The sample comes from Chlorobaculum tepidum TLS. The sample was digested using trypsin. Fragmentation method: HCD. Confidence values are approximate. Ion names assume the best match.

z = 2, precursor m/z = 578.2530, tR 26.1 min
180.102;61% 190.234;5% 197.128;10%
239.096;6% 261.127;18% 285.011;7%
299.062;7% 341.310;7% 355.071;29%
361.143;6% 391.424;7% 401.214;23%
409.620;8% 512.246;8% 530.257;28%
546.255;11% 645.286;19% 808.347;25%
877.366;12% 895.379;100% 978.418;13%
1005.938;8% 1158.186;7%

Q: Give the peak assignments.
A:
y3 +PER 401.21
y4 +E 530.26
y5 +D 645.29
y6 +Y 808.35
y7 +S 895.38
b2 +LM[Oxidation] 261.13
y4-H2O 512.25
y7-H2O 877.37
y8-CH4SO 978.42
b2-CH4SO 197.13
precursor-CH4SO++ 546.26

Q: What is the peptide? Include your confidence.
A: LM[Oxidation]SYDEPER, confident, 99%